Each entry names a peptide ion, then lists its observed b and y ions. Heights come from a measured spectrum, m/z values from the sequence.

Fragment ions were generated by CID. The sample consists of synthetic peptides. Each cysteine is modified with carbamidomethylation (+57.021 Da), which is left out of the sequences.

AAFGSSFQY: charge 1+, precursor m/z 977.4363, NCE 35
* {310.1397, 4} y_2
* {347.1714, 3} b_4
* {434.2034, 6} b_5
* {457.2082, 6} y_3
* {521.2354, 11} b_6
* {544.2402, 6} y_4
* {631.2722, 12} y_5
* {668.3038, 35} b_7
* {688.2937, 27} y_6
* {796.3624, 100} b_8
* {835.3621, 98} y_7
* {906.3992, 2} y_8

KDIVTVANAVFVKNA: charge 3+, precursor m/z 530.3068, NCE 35
* {204.0979, 6} y_2
* {228.6445, 4} b_4²⁺
* {289.6685, 15} y_5²⁺
* {328.7025, 2} b_6²⁺
* {332.1928, 17} y_3
* {339.2027, 15} y_6²⁺
* {364.2211, 4} b_7²⁺
* {421.2425, 17} b_8²⁺
* {431.2613, 35} y_4
* {456.2816, 8} b_4
* {456.7611, 54} b_9²⁺
* {467.2613, 8} y_9²⁺
* {506.2953, 98} b_10²⁺
* {516.7955, 15} y_10²⁺
* {557.3293, 4} b_5
* {567.3193, 4} y_11²⁺
* {578.3297, 100} y_5
* {579.8295, 56} b_11²⁺
* {616.8535, 2} y_12²⁺
* {629.3637, 23} b_12²⁺
* {656.3978, 6} b_6
* {673.3956, 4} y_13²⁺
* {677.3981, 25} y_6
* {693.4112, 58} b_13²⁺
* {727.4349, 4} b_7
* {730.9090, 4} y_14²⁺
* {748.4352, 2} y_7
* {750.4327, 69} b_14²⁺
* {841.4778, 6} b_8
* {862.4781, 4} y_8
* {912.5149, 27} b_9
* {1011.5833, 8} b_10
* {1257.7201, 4} b_12

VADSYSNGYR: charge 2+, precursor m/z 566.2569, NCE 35
* {171.1128, 8} b_2
* {175.1190, 3} y_1
* {286.1397, 14} b_3
* {338.1823, 6} y_2
* {373.1718, 12} b_4
* {380.1747, 1} y_6²⁺
* {395.2037, 13} y_3
* {423.6907, 2} y_7²⁺
* {481.2041, 14} y_8²⁺
* {509.2467, 19} y_4
* {516.7227, 7} y_9²⁺
* {536.2351, 31} b_5
* {596.2787, 90} y_5
* {623.2672, 4} b_6
* {737.3101, 4} b_7
* {759.3420, 44} y_6
* {794.3315, 3} b_8
* {846.3741, 34} y_7
* {957.3948, 4} b_9
* {961.4010, 100} y_8
* {1032.4381, 12} y_9

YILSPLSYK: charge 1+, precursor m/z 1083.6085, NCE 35
* {397.2082, 13} y_3
* {477.2708, 3} b_4
* {510.2922, 4} y_4
* {574.3235, 6} b_5
* {607.3450, 100} y_5
* {687.4076, 6} b_6
* {694.3770, 43} y_6
* {774.4396, 6} b_7
* {807.4611, 36} y_7
* {920.5452, 3} y_8
* {937.5029, 8} b_8

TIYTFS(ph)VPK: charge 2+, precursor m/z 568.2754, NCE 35
* {215.1390, 29} b_2
* {244.1656, 8} y_2
* {343.2340, 3} y_3
* {378.2024, 6} b_3
* {461.2095, 20} y_7²⁺
* {479.2500, 5} b_4
* {510.2323, 8} y_4
* {517.7515, 4} y_8²⁺
* {626.3184, 1} b_5
* {657.3008, 6} y_5
* {758.3484, 15} y_6
* {892.3852, 3} b_7
* {921.4117, 100} y_7

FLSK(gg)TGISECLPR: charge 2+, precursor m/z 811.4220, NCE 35
* {261.1598, 4} b_2
* {272.1717, 24} y_2
* {348.1918, 2} b_3
* {381.1842, 1} y_6²⁺
* {385.2558, 9} y_3
* {431.2451, 11} b_7²⁺
* {516.7607, 2} y_9²⁺
* {539.2824, 2} b_9²⁺
* {545.2864, 28} y_4
* {590.3297, 19} b_4
* {619.2977, 3} b_10²⁺
* {637.8297, 26} y_10²⁺
* {674.3290, 25} y_5
* {675.8397, 4} b_11²⁺
* {681.3457, 100} y_11²⁺
* {691.3774, 32} b_5
* {724.3661, 2} b_12²⁺
* {737.8878, 9} y_12²⁺
* {748.3988, 12} b_6
* {761.3610, 99} y_6
* {861.4828, 48} b_7
* {874.4451, 15} y_7
* {931.4666, 86} y_8
* {948.5149, 10} b_8
* {1032.5143, 72} y_9
* {1077.5575, 10} b_9
* {1237.5881, 6} b_10
* {1274.6521, 5} y_10
* {1350.6722, 26} b_11
* {1361.6842, 7} y_11
* {1447.7250, 3} b_12

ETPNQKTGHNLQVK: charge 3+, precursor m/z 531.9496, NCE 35
* {231.0975, 7} b_2
* {369.7165, 11} y_6²⁺
* {398.2272, 7} y_7²⁺
* {448.7511, 11} y_8²⁺
* {487.3239, 7} y_4
* {512.7985, 37} y_9²⁺
* {576.8278, 15} y_10²⁺
* {601.3668, 22} y_5
* {633.8493, 22} y_11²⁺
* {682.3757, 100} y_12²⁺
* {724.3680, 7} b_13²⁺

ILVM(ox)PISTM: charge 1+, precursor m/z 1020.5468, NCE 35
* {326.2438, 1} b_3
* {338.1380, 2} y_3
* {473.2792, 17} b_4
* {548.2748, 100} y_5
* {570.3320, 10} b_5
* {683.4160, 57} b_6
* {695.3102, 36} y_6
* {770.4481, 18} b_7
* {794.3787, 13} y_7
* {871.4957, 29} b_8
* {907.4628, 1} y_8

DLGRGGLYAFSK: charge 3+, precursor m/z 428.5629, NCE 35
* {229.1183, 8} b_2
* {308.1605, 6} y_5²⁺
* {335.1876, 4} b_7²⁺
* {381.2133, 2} y_3
* {416.7192, 7} b_8²⁺
* {452.2504, 7} y_4
* {528.2853, 100} y_10²⁺
* {615.3137, 5} y_5
* {669.3679, 2} b_7

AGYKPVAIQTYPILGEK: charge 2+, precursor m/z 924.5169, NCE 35
* {292.1292, 5} b_3
* {333.1768, 4} y_3
* {420.2242, 4} b_4
* {446.2609, 7} y_4
* {517.2769, 2} b_5
* {559.3450, 3} y_5
* {616.3453, 9} b_6
* {656.3978, 31} y_6
* {687.3824, 8} b_7
* {714.9085, 5} y_13²⁺
* {778.9560, 19} y_14²⁺
* {800.4665, 16} b_8
* {819.4611, 10} y_7
* {851.4642, 1} b_16²⁺
* {860.4876, 4} y_15²⁺
* {888.9984, 1} y_16²⁺
* {1029.5728, 4} b_10
* {1048.5674, 21} y_9
* {1161.6514, 20} y_10
* {1192.6361, 14} b_11
* {1232.6885, 19} y_11
* {1331.7570, 4} y_12
* {1402.7729, 4} b_13
* {1428.8097, 100} y_13
* {1515.8569, 5} b_14

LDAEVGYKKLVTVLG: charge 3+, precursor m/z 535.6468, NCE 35
* {189.1234, 6} y_2
* {229.1183, 12} b_2
* {300.1554, 2} b_3
* {429.1980, 4} b_4
* {502.7742, 2} b_9²⁺
* {510.8262, 100} y_9²⁺
* {528.2664, 1} b_5
* {585.2878, 2} b_6
* {588.8712, 6} y_11²⁺
* {608.8505, 7} b_11²⁺
* {653.3925, 7} y_12²⁺
* {659.3743, 2} b_12²⁺
* {688.9110, 71} y_13²⁺
* {708.9085, 46} b_13²⁺
* {746.4245, 69} y_14²⁺
* {748.3512, 4} b_7
* {765.4505, 42} b_14²⁺

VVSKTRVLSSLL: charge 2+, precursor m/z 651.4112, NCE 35
* {199.1441, 7} b_2
* {245.1860, 7} y_2
* {286.1761, 3} b_3
* {332.2180, 1} y_3
* {414.2711, 2} b_4
* {419.2500, 9} y_4
* {442.2898, 6} b_8²⁺
* {485.8058, 10} b_9²⁺
* {508.8268, 8} y_9²⁺
* {515.3188, 8} b_5
* {529.3218, 22} b_10²⁺
* {532.3341, 4} y_5
* {552.3428, 74} y_10²⁺
* {585.8639, 100} b_11²⁺
* {601.8770, 16} y_11²⁺
* {631.4025, 3} y_6
* {671.4199, 8} b_6
* {770.4883, 13} b_7
* {787.5036, 10} y_7
* {883.5724, 53} b_8
* {888.5513, 34} y_8
* {970.6044, 10} b_9
* {1016.6462, 5} y_9
* {1057.6365, 9} b_10
* {1103.6783, 35} y_10
* {1170.7205, 3} b_11

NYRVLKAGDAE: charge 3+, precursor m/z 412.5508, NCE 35
* {148.0604, 25} y_1
* {219.0975, 4} y_2
* {267.1452, 3} b_4²⁺
* {278.1135, 6} b_2
* {323.6872, 13} b_5²⁺
* {352.1847, 2} y_7²⁺
* {387.7347, 6} b_6²⁺
* {391.1460, 9} y_4
* {423.2532, 2} b_7²⁺
* {434.2146, 5} b_3
* {451.7640, 2} b_8²⁺
* {462.1831, 10} y_5
* {479.7694, 21} y_9²⁺
* {509.2774, 15} b_9²⁺
* {533.2831, 5} b_4
* {544.7960, 100} b_10²⁺
* {561.3011, 18} y_10²⁺
* {590.2780, 12} y_6
* {646.3671, 34} b_5
* {703.3621, 2} y_7

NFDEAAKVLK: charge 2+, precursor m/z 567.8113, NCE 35
* {260.1969, 51} y_2
* {262.1186, 6} b_2
* {359.2653, 21} y_3
* {377.1456, 4} b_3
* {379.7422, 1} y_7²⁺
* {388.6823, 5} b_7²⁺
* {438.2165, 5} b_8²⁺
* {487.3603, 10} y_4
* {494.7585, 3} b_9²⁺
* {506.1881, 19} b_4
* {510.7899, 9} y_9²⁺
* {558.3973, 16} y_5
* {577.2253, 1} b_5
* {629.4344, 2} y_6
* {648.2624, 7} b_6
* {758.4771, 6} y_7
* {776.3574, 36} b_7
* {873.5040, 1} y_8
* {875.4258, 100} b_8
* {988.5098, 83} b_9